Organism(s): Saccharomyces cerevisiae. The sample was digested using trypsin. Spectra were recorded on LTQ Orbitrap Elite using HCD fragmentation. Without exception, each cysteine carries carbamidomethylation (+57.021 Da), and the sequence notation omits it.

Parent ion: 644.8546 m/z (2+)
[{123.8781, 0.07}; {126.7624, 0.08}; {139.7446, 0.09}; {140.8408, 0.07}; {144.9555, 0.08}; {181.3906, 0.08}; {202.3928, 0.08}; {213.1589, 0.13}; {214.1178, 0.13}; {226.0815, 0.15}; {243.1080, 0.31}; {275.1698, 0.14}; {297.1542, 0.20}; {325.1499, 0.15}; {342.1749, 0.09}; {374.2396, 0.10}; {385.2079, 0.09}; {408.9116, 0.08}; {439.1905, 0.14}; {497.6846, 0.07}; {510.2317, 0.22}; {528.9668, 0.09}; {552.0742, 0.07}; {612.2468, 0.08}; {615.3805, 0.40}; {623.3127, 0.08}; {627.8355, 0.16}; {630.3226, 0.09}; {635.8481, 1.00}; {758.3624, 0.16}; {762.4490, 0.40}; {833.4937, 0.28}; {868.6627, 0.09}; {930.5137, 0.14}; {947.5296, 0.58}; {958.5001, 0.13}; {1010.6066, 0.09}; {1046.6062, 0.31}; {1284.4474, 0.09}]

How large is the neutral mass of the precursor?
Applying (m/z − 1.00728) × 2 yields 1287.695 Da.

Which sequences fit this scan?
QNVNAFLQVGAK [99%]

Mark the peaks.
214.1178  int. NV
226.0815  b2-NH3
243.1080  b2
275.1698  y3
325.1499  b3-NH3
342.1749  b3
374.2396  y4
439.1905  b4-NH3
510.2317  b5-NH3
615.3805  y6
635.8481  precursor-H2O²⁺
762.4490  y7
833.4937  y8
930.5137  y9-NH3
947.5296  y9
1046.6062  y10

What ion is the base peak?
Peak at m/z 635.8481, assigned precursor-H2O²⁺: the whole peptide after loss of water.